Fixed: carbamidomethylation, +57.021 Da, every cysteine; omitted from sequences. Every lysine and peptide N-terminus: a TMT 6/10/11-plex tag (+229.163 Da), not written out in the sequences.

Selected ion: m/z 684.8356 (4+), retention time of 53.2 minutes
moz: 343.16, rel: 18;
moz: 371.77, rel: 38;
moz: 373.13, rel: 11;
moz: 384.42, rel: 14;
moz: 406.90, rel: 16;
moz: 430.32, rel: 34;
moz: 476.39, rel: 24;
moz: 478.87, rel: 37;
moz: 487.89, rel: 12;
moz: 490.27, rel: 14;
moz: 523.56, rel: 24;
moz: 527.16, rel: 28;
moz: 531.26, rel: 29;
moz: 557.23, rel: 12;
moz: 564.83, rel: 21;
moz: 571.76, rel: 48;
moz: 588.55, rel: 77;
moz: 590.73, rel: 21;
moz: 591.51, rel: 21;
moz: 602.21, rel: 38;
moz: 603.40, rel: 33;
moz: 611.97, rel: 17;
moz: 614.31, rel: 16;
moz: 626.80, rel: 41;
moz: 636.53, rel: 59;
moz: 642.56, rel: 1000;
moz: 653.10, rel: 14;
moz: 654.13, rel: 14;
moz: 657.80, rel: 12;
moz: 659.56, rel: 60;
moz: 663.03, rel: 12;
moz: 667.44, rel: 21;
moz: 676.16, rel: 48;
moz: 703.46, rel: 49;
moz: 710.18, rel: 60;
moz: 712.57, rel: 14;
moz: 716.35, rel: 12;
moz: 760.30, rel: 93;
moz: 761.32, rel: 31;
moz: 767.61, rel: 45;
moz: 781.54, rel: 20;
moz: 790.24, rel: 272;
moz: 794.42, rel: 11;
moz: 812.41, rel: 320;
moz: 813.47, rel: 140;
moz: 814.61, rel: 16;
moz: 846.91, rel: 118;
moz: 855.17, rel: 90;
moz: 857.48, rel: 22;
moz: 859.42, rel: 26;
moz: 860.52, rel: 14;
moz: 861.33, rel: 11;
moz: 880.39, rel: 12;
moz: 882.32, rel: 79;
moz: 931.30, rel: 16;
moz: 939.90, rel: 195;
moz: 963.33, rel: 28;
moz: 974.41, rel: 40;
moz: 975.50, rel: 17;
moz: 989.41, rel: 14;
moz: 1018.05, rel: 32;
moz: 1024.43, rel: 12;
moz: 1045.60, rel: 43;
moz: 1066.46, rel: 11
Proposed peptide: DGEATGVDAICTHRPDPTGPGLDR
How sure: confident, 99%
Modified residues: only the fixed ones; Monoisotopic mass: 2735.3136 Da; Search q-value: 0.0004; Source protein: Mucin-16 (MUC16, Q8WXI7); Organism: Homo sapiens; Precursor neutral mass: 2735.313 Da; Stretches of unproven order: D1-E3, C11-H13, R14-D16, P17-D23
Peak identities: 531.26: b3+, 590.73: y11++, 602.21: b4+, 642.56: b16+++, 703.46: b5+, 760.30: b6+, 761.32: b6+ isotope, 790.24: y14++, 812.41: y8+, 813.47: y8+ isotope, 846.91: y15++, 855.17: b23+++, 859.42: b7+, 860.52: b7+ isotope, 939.90: y17++, 974.41: b8+, 975.50: b8+ isotope, 1045.60: b9+

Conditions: Sample source (organism): Homo sapiens. BALF supernatant filtered, concentrated, albumin/IgG depleted, acetone precipitated, FASP trypsin digestion, TMT 10-plex labelling, pooled, C18 StageTip high-pH fractionation (10 fractions); nanoLC C18, Orbitrap Fusion Lumos, positive DDA SPS-MS3. The protein sample was treated with trypsin for digestion. Setup: Orbitrap Fusion Lumos, CID. MS2 resolution: low (0.5 m/z tolerance).